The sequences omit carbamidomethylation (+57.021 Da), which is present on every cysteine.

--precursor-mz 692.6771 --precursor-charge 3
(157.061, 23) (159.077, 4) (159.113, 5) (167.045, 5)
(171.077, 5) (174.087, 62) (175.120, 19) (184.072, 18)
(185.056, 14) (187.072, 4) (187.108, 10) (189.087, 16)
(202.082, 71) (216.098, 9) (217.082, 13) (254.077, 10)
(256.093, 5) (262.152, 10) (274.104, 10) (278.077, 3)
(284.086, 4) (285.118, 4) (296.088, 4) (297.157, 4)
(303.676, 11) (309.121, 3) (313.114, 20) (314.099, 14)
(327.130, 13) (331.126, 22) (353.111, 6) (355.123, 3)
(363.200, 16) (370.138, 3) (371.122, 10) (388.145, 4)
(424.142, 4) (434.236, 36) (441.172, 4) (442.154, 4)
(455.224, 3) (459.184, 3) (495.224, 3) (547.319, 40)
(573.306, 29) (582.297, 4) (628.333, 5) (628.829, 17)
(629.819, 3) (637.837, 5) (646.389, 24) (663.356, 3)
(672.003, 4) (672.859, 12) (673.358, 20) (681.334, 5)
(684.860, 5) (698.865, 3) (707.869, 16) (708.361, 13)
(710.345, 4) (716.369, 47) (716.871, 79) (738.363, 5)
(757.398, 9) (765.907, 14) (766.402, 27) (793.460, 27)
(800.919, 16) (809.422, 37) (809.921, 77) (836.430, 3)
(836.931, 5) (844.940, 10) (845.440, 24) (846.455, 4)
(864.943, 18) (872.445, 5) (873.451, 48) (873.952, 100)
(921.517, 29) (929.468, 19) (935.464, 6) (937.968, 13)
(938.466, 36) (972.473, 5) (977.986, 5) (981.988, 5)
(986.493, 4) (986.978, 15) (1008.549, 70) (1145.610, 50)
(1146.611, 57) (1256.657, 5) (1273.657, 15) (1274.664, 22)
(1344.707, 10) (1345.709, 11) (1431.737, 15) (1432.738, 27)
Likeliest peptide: NSEGASVSAQHSQFVLATSR
Reliability: 99%
Other candidates: none in contention
Modified residues: none
Calculated mass: 2075.0032 Da
Mass error: +3.0 ppm
Explained intensity: 75%
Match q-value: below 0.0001
Observed mass: 2075.009 Da
Matched peaks: y17++ isotope = 873.952; y13++ isotope = 716.871; b2 = 202.082; y9 = 1008.549; a2 = 174.087; y10 isotope = 1146.611; y10 = 1145.610; y17++ = 873.451; y13++ = 716.369; y5 = 547.319; y15++ = 809.422; y4 = 434.236; y10++ = 573.306; y8 = 921.517; y7 = 793.460; y6 = 646.389; b3 = 331.126; y11 isotope = 1274.664; b3-H2O = 313.114; y18-NH3++ = 929.468; y1 = 175.120; b2-H2O = 184.072; y17-NH3++ = 864.943; y11-NH3++ = 628.829; internal TS = 189.087; y15-NH3++ = 800.919; y3 = 363.200; y11 = 1273.657; y13 = 1431.737; b3-NH3 = 314.099; y14++ = 765.907; b2-NH3 = 185.056; internal SE = 217.082; y18++ = 937.968; y12++ = 672.859; y12 isotope = 1345.709; y2 = 262.152; y16++ = 844.940; internal SEG = 274.104; y12 = 1344.707; b4-NH3 = 371.122; internal SV = 187.108; y14-NH3++ = 757.398; internal SQ = 216.098; internal SV-CO = 159.113; internal TS-H2O = 171.077; y11-H2O++ = 628.333; y19-H2O++ = 972.473; y11-NH3 = 1256.657; internal SEG-H2O = 256.093; y16-NH3++ isotope = 836.931; b5-NH3 = 442.154; b4 = 388.145; internal AS = 159.077; internal EG = 187.072; b5-H2O = 441.172; y16-NH3++ = 836.430; b5 = 459.184; b4-H2O = 370.138

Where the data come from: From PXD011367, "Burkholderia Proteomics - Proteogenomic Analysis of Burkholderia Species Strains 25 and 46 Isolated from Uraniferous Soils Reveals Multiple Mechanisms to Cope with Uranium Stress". Taxon: Burkholderia sp. H5.7(2011). Experimental condition: strain: SRS-46; genome: SAMN08567954; material: cells; treatment: uranyl nitrate; dose: 1000 µM uranium; time: 1 day; medium: 4 M medium with 0.04% yeast extract. The proteins underwent trypsin digestion. Source instrument: Q Exactive.